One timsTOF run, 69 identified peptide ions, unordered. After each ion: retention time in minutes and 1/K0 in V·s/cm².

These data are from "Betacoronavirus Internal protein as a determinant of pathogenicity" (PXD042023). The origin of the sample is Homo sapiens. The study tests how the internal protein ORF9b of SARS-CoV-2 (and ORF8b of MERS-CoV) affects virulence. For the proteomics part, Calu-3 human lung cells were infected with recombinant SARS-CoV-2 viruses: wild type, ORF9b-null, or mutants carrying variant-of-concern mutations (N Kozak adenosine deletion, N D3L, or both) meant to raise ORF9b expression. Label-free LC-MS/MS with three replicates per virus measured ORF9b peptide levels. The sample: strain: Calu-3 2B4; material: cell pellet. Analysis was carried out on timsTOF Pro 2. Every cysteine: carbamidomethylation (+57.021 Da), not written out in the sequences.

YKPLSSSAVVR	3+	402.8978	17.4	0.758
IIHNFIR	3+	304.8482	19.0	0.695
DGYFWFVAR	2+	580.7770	48.3	0.877
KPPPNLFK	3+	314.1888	15.4	0.690
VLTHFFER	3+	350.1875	25.7	0.756
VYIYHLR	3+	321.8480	21.9	0.696
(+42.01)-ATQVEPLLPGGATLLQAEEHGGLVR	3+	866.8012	50.9	1.135
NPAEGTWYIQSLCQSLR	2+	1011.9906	45.7	1.175
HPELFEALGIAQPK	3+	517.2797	40.6	0.842
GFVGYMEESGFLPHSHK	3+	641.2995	37.2	0.879
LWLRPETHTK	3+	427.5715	16.5	0.750
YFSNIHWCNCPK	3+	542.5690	27.9	0.828
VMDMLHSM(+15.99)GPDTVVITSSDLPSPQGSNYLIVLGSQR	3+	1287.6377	49.8	1.211
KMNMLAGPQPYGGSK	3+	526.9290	23.4	0.807
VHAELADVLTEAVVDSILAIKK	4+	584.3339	55.7	0.866
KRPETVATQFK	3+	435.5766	11.2	0.748
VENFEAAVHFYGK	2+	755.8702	34.8	1.066
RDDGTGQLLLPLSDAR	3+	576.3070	38.8	0.906
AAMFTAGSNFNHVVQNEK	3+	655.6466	30.4	0.869
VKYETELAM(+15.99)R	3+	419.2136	16.8	0.730
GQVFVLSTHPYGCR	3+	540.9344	30.6	0.881
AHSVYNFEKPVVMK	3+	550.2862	24.9	0.912
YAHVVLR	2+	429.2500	13.5	0.802
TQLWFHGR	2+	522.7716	22.6	0.852
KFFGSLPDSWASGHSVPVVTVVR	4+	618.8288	43.0	0.898
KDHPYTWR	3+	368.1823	9.3	0.733
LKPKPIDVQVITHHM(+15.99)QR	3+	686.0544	19.0	0.961
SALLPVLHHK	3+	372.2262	20.0	0.748
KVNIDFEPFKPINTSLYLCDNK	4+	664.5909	44.1	0.950
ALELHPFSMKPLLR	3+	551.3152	39.6	0.912
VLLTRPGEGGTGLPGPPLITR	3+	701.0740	40.2	0.903
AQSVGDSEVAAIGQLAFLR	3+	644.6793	49.6	0.951
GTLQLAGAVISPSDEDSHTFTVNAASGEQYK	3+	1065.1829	41.3	1.189
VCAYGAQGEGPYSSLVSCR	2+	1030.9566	34.4	1.163
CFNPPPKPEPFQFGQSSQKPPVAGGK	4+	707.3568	32.2	1.014
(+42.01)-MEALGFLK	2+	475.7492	52.4	0.844
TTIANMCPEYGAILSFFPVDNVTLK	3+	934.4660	56.4	1.006
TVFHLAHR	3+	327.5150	11.7	0.669
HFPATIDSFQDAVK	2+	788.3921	36.4	1.092
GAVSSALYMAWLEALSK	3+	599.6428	54.3	0.875
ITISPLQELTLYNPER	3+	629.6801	49.5	0.904
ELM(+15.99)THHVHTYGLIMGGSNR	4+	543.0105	21.8	0.835
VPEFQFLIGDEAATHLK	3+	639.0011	44.9	0.919
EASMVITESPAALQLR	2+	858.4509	41.5	1.112
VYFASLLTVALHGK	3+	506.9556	47.7	0.859
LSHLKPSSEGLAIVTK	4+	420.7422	24.7	0.770
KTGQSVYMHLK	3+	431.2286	12.7	0.747
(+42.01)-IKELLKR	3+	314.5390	26.5	0.721
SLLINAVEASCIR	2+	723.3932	41.1	1.024
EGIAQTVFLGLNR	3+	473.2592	43.9	0.781
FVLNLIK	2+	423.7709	40.8	0.783
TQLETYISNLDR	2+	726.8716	39.3	1.032
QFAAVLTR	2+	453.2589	26.5	0.814
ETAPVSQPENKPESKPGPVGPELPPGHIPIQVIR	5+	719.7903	36.9	1.050
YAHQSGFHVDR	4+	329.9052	11.1	0.723
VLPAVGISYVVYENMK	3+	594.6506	48.8	0.926
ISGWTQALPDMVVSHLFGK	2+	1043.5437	52.5	1.221
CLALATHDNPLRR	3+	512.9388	22.5	0.804
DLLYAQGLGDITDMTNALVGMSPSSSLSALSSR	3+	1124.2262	58.2	1.087
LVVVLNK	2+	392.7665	25.3	0.744
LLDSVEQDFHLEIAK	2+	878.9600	43.2	1.188
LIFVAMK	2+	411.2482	36.0	0.764
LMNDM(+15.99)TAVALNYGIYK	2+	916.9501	40.3	1.121
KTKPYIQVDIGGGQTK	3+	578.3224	21.0	0.833
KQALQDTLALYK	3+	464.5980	29.6	0.791
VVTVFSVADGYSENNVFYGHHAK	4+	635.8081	39.7	0.888
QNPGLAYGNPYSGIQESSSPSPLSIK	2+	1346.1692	41.8	1.370
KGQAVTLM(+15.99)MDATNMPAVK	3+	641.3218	32.8	0.895
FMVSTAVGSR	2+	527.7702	26.3	0.851